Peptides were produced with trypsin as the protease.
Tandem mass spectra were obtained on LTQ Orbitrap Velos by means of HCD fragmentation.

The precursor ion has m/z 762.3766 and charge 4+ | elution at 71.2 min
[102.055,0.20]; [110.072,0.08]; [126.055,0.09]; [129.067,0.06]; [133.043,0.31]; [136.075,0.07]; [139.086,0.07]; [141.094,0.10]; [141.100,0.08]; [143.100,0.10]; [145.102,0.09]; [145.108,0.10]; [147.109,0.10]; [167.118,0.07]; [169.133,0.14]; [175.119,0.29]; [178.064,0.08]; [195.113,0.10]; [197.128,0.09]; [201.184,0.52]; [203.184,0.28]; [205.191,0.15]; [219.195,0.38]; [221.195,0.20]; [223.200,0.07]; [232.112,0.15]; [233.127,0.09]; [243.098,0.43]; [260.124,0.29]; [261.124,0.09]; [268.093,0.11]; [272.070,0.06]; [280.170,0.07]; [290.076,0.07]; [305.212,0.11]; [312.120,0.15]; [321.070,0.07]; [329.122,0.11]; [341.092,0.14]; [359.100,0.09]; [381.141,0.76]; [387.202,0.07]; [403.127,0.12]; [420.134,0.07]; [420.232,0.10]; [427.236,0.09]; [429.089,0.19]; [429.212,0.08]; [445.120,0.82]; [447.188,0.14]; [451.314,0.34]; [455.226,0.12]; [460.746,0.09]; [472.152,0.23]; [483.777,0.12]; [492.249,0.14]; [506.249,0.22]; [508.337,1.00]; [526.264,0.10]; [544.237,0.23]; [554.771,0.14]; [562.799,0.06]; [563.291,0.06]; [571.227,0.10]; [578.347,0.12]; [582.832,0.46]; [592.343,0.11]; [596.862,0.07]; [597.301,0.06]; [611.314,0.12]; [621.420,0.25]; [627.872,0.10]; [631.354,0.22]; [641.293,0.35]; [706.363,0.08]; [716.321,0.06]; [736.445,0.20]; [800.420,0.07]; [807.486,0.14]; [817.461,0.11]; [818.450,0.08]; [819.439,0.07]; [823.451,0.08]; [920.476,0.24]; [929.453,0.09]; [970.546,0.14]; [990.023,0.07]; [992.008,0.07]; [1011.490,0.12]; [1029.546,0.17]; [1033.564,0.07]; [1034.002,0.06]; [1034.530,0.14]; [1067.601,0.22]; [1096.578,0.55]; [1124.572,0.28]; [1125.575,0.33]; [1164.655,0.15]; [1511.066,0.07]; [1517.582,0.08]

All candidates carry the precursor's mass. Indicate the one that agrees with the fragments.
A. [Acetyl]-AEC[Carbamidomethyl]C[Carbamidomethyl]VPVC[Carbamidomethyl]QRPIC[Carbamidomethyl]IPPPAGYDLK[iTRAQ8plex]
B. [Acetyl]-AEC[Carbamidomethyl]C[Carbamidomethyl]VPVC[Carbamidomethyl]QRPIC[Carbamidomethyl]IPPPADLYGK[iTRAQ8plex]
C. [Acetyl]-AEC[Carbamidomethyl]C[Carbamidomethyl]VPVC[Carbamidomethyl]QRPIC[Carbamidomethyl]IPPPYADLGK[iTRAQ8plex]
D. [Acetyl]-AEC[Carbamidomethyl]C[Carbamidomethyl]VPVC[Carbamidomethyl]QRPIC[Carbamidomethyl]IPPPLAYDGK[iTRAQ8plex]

It's C: [Acetyl]-AEC[Carbamidomethyl]C[Carbamidomethyl]VPVC[Carbamidomethyl]QRPIC[Carbamidomethyl]IPPPYADLGK[iTRAQ8plex]. How many b and y ions does each candidate match? 8 for A, 9 for B, 12 for C and 9 for D.

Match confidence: 0.99
Peak identities: 451.314 y1, 508.337 y2, 621.420 y3, 736.445 y4, 807.486 y5, 970.546 y6, 1067.601 y7, 1164.655 y8, 582.832 y8^2+, 631.354 y9^2+, 243.098 b2, 403.127 b3, 387.202 internal-IC[Carbamidomethyl]I, 420.134 internal-C[Carbamidomethyl]C[Carbamidomethyl]V, 429.212 internal-PPYA, 447.188 internal-PYAD, 455.226 internal-PPPY, 526.264 internal-PPPYA, 544.237 internal-PPYAD, 641.293 internal-PPPYAD, 102.055 immonium E, 133.043 immonium C(cam), 136.075 immonium Y, 305.212 tag ion